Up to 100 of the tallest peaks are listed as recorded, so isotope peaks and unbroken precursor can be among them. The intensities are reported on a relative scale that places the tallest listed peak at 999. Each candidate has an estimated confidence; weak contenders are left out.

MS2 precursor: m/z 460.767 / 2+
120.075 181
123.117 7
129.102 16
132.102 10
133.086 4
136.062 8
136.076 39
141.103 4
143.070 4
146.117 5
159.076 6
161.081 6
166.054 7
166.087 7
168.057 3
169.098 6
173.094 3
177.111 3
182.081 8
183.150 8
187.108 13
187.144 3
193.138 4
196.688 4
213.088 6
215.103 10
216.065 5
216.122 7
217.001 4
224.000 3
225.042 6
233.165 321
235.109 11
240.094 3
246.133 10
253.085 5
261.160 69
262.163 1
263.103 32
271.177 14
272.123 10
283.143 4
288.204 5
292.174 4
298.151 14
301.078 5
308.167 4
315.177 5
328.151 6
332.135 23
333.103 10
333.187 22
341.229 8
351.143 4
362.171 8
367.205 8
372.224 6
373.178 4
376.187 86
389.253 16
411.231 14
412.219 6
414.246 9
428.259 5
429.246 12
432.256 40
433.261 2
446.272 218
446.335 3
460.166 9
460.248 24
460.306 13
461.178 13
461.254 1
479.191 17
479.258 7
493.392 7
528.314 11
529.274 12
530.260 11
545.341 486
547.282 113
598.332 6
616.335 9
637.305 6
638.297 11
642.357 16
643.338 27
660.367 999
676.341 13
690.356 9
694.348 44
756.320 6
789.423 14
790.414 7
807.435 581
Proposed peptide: IFDVGTRL, almost certain, 99%
From protein: Cyclin-K (CCNK, O75909)
Species: Homo sapiens
Precursor neutral mass: 919.519 Da
Explained peaks: y(1) at 132.102, internal-GT at 159.076, internal-DV-28 at 187.108, internal-DV at 215.103, a(2) at 233.165, internal-FD-28 at 235.109, b(2) at 261.160, b(2) isotope at 262.163, internal-FD at 263.103, y(2)-17 at 271.177, internal-DVG at 272.123, y(2) at 288.204, internal-GTR at 315.177, internal-FDV at 362.171, y(3)-17 at 372.224, b(3) at 376.187, y(3) at 389.253, internal-VGTR at 414.246, y(4)-18 at 428.259, y(4)-17 at 429.246, y(4) at 446.272, y(5)-17 at 528.314, y(5) at 545.341, y(6)-18 at 642.357, y(6)-17 at 643.338, y(6) at 660.367, b(7) at 789.423, y(7)-17 at 790.414, y(7) at 807.435

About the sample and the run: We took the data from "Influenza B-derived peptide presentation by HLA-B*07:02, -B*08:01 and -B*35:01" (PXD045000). Taxonomy: Homo sapiens. The sample: strain: C1R.B*35:01; material: B-lymphoblastoid cells; genotype: transfected with HLA-B*35:01; treatment: uninfected; extract: HLA class I peptides immunopurified with W6/32 antibody; fraction: pool 3. These peptides were analyzed without prior protease digestion. Tandem mass spectra were obtained on Q Exactive.